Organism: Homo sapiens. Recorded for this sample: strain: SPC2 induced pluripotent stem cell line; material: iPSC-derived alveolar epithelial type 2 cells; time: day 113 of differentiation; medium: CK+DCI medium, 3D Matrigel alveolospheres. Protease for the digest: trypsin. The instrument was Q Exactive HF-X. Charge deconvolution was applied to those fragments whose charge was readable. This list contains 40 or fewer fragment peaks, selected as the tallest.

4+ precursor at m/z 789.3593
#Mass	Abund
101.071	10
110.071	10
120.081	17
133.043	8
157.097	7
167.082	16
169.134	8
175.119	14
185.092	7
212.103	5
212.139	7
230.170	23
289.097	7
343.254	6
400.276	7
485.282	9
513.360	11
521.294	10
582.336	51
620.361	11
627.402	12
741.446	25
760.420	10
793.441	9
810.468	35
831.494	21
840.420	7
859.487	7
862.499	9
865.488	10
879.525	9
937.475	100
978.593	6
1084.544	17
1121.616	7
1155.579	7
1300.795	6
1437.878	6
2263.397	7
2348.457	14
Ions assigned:
- 101.071: imm Q
- 120.081: imm F
- 133.043: imm C(cam)
- 157.097: PS-28 internal
- 167.082: PS-18 internal
- 175.119: y1
- 185.092: PS internal
- 230.170: tag ion
- 289.097: C[+57.0215]Q internal
- 343.254: b1
- 400.276: b2
- 513.360: b3
- 627.402: b4
- 741.446: b5
- 810.468: b6-98
- 840.420: y7
- 937.475: y8
- 1084.544: y9
- 1121.616: b9-98
- 1155.579: y10
Rank 1: [+229.1629]-IGLNNS[+79.9663]PVN[+0.9840]GNSSC[+57.0215]QM[+15.9949]AFPSSQSLYR
Confidence: 0.90
Modified residues: a TMT 6/10/11-plex tag on the N-terminus, phosphorylation on S6, deamidation on N9, carbamidomethylation on C14 and oxidation on M16 | Bond coverage: 10 of 25 | Protein match: Forkhead box protein C1 (FOXC1, Q12948) | Precursor neutral mass: 3153.408 Da